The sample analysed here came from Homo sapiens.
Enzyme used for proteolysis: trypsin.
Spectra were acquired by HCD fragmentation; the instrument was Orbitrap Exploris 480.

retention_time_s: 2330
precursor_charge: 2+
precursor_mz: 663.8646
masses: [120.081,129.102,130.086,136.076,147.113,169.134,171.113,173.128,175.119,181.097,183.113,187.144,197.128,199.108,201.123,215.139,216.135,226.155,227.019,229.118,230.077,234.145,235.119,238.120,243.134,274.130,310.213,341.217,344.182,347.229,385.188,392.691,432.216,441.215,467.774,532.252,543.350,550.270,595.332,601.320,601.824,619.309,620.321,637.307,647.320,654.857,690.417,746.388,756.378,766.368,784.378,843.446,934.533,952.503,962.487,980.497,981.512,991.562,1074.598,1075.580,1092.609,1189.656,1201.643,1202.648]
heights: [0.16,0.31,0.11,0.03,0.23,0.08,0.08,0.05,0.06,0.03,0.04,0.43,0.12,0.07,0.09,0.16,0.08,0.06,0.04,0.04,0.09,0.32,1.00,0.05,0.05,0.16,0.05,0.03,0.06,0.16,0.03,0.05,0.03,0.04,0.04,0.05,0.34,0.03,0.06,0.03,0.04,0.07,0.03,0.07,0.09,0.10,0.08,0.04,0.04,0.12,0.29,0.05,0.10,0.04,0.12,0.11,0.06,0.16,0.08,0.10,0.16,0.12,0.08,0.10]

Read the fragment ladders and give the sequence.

The neutral mass is 1325.715 Da for the 2+ precursor at m/z 663.8646.

y ladder, read from the C-terminal end, beginning with water plus a proton (19.018):
y1 147.113: +128.095 = K
y2 234.145: +87.032 = S
y3 347.229: +113.084 = L/I
y5 543.350: +196.121 = a gap consistent with P + V
y6 690.417: +147.067 = F
y8 934.533: +244.116 = a gap consistent with F + P, or L/I + M
y9 991.562: +57.029 = G
y10 1092.609: +101.047 = T
y11 1189.656: +97.047 = P
Step from the last y ion to MH+: 137.07 = H

Take a proton (1.007) as the start and read the b series from the N-terminus:
b2 235.119: +234.112 = a gap consistent with A + Y, or F + S, or H + P
b(n) 637.307: +402.188 = residues not identified by this step
b(n) 784.378: +147.071 = F
b(n) 980.497: +196.119 = a gap consistent with P + V
From the final b ion to the full peptide (MH+, water subtracted): 328.21 = residues not identified by this step

What the steps support is HPTG{244.116}F{196.119}LSK; they leave the rest open. L = Leu or Ile.

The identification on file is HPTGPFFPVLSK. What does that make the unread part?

244.116 Da is PF, whose residues add up to 244.121.
196.119 Da is PV, whose residues add up to 196.121.
The whole peptide comes to 1325.713 Da, against 1325.715 measured.

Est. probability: 99%
Interpreted peaks: b2 235.119 | y5 543.350 | y2 234.145 | y1-H2O 129.102 | b7 784.378 | y1 147.113 | y3 347.229 | y10 1092.609 | immonium F 120.081 | y9 991.562 | b9-H2O 962.487 | b7-H2O 766.368 | y11 1189.656 | int. PV 197.128 | b9 980.497 | y1-NH3 130.086 | parent-H2O++ 654.857 | b10-H2O 1075.580 | y8 934.533 | int. PTGPFF 647.320 | int. LS 201.123 | y10-H2O 1074.598 | int. PT-CO 171.113 | int. PV-CO 169.134 | y6 690.417 | y2-H2O 216.135 | b6 637.307 | int. PT 199.108 | y11++ 595.332 | int. LS-CO 173.128 | b7++ 392.691 | int. PVL 310.213 | int. LS-H2O 183.113 | y8++ 467.774 | a7 756.378 | b8++ 441.215 | a9 952.503 | int. PT-H2O 181.097 | b8-H2O++ 432.216